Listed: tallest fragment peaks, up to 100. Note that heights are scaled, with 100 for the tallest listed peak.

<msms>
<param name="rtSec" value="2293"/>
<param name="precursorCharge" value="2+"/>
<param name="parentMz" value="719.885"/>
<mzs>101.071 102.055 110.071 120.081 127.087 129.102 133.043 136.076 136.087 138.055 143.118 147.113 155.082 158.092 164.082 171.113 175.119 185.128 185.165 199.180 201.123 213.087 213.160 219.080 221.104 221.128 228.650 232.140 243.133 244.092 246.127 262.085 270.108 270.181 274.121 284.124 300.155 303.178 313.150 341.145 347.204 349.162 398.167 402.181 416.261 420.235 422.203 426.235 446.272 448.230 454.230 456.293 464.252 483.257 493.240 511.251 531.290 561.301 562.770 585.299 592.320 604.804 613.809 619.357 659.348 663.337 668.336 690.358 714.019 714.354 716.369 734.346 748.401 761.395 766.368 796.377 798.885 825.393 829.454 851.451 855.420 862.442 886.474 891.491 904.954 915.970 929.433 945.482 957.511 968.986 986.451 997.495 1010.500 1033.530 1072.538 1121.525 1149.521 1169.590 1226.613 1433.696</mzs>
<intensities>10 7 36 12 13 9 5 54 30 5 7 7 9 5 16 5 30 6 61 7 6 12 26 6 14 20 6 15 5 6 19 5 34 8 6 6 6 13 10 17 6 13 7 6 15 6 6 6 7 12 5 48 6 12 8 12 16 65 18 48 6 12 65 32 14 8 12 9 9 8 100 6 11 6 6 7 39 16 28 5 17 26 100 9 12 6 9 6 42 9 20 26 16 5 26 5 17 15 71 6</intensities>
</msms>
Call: LVGPDAGLGQDLAGR (confidence 99%)
Modified residues: none
Formula: C61H103N19O21
Calculated monoisotopic mass: 1437.7576 Da
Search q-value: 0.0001
Taxon: Streptomyces albidoflavus
Neutral mass: 1437.755 Da
Stretches of unproven order: L1-V2
Fragment ions: 101.071 immonium Q | 127.087 internal GP-CO | 143.118 internal GL-CO | 155.082 internal GP | 158.092 y_1-NH3 | 171.113 internal GL | 175.119 y_1 | 185.128 internal LA | 185.165 a_2 | 213.087 internal PD | 213.160 b_2 | 232.140 y_2 | 244.092 internal QD | 270.108 internal GPD | 270.181 b_3 | 284.124 internal PDA | 300.155 internal DLA | 303.178 y_3 | 341.145 internal GPDA | 416.261 y_4 | 454.230 internal PDAGL | 464.252 b_5-H2O | 511.251 internal PDAGLG | 531.290 y_5 | 585.299 y_12++ | 604.804 y_13-H2O++ | 613.809 y_13++ | 659.348 y_6 | 716.369 y_7 | 829.454 y_8 | 886.474 y_9 | 957.511 y_10 | 1072.538 y_11 | 1169.590 y_12 | 1226.613 y_13

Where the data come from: The proteins were cleaved with trypsin. Spectra from Orbitrap Exploris 480, fragmentation method HCD.